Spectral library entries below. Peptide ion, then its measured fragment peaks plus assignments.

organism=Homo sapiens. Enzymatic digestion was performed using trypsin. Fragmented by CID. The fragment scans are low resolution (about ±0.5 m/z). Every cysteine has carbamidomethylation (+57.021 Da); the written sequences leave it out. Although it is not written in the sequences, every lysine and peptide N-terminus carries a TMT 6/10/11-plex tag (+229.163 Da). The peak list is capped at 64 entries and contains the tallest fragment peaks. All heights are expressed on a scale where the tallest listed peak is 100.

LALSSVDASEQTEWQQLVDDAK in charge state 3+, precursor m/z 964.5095
376.30|58 y1
447.27|19 y2
562.32|13 y3
666.53|16
677.27|63 y4
678.34|19 y4 isotope
713.24|12
716.26|11 b12^2
731.65|12
732.38|14
758.07|12
772.15|20
776.43|39 y5
800.43|12 b6
801.23|15
814.24|28
815.26|23
846.56|15
847.33|16
866.87|12
868.24|13
872.80|16
874.24|19 b14^2
875.44|16
889.41|22 y6
890.34|13 y6 isotope
915.10|30
919.65|13
924.97|17
928.22|16
929.46|26
931.94|18
933.44|16
937.91|18 b15^2
942.11|16
943.69|11
944.93|21
947.34|48
950.37|15
951.43|11
953.30|29 y14^2
955.86|22
986.39|22 b8
1002.36|21 b16^2
1017.58|25 y7
1018.48|11 y7 isotope
1039.48|14
1044.54|19
1058.88|100 b17^2
1073.41|14 b9
1108.36|26 b18^2
1109.02|11
1185.24|28
1186.13|26
1202.48|13 b10
1203.56|11 b10 isotope
1214.65|14
1250.33|30
1259.23|49
1315.63|11
1332.49|16
1451.76|11
1560.85|11 b13
1561.84|15 y11
Estimated probability: 99%

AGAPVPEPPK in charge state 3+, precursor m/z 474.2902
199.02|2
227.11|12
230.16|6
231.24|2
237.30|2
248.18|2
263.76|2
285.14|2
285.78|61 y3^2
301.17|2
313.23|2
324.19|2
345.66|2
361.03|2
361.79|3 b6^2
371.14|1
376.19|10 y1
377.24|6
389.88|6
398.85|100 y5^2
400.24|2
410.10|1
412.21|2
415.16|2
417.91|2
422.12|2
424.13|2
426.35|12 b7^2
429.16|3 b3
430.09|2
430.76|2
433.27|2
441.14|1
444.17|3
446.28|2
448.85|1
456.35|9
457.97|14
459.83|2
463.47|4
465.37|21
468.38|2
489.24|1
505.35|2
523.14|2
531.30|5
533.28|1
570.34|23 y3
571.46|6 y3 isotope
572.38|2
625.24|77 b5
626.28|16 b5 isotope
632.51|3
648.35|1
660.04|2
699.22|2
717.20|2
774.32|1
790.31|2
791.33|4
792.34|2
796.36|2 y5
851.34|17 b7
852.26|6 b7 isotope
Estimated probability: 99%